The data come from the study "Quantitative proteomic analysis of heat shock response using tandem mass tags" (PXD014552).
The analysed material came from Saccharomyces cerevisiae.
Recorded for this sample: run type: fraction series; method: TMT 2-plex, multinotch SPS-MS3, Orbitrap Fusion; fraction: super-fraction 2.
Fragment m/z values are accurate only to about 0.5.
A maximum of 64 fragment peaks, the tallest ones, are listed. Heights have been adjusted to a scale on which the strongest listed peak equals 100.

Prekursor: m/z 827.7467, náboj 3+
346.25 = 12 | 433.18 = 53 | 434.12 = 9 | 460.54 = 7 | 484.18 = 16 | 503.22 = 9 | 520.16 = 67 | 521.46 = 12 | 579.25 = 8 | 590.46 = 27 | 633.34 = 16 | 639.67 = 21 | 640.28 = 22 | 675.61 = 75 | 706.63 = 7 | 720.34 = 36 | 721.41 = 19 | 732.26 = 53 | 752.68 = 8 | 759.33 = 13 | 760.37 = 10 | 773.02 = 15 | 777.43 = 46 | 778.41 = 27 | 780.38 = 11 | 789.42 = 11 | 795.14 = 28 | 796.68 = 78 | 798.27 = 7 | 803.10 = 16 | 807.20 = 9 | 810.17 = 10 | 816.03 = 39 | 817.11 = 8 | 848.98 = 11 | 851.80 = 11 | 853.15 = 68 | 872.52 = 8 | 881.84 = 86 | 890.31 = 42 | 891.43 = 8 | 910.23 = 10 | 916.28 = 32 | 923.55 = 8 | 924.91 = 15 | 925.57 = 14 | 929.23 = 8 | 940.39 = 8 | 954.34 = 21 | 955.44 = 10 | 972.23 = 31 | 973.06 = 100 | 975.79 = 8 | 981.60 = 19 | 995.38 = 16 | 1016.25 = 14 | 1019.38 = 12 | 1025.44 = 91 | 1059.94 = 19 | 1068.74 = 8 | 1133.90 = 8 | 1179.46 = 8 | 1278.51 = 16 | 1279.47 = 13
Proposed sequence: (tmt)-SSFENC(cam)PGAVALEIGSLSSGNR
Confidence: near certain, 99%
Next best: none
Mods: a TMT 6/10/11-plex tag on the N-terminus and carbamidomethylation on C6 | Formula: C101[13C]4H170N29[15N]O37S | Calculated mass: 2480.2168 Da | Explained intensity: 61% | Backbone bonds with an ion: 12 of 21 | Measured neutral mass: 2480.218 Da | Stretches of unproven order: S1-C6, P7-A9, G20-R22
Peak identities: b18++ at 1025.44, b15++ at 881.84, b13++ at 796.68, b11++ at 675.61, b14++ at 853.15, y5 at 520.16, b12++ at 732.26, y4 at 433.18, y8 at 777.43, y9 at 890.31, y7 at 720.34, y8 iso1 at 778.41, b6 at 954.34, y7 iso1 at 721.41, b17++ at 981.60, b10 at 1278.51, y6 at 633.34, b16++ at 924.91, y8-H2O at 759.33, b10 iso1 at 1279.47, y10 at 1019.38, y3 at 346.25, b6 iso1 at 955.44, y5-NH3 at 503.22, y4 iso1 at 434.12, y9 iso1 at 891.43, b19++ at 1068.74, b9 at 1179.46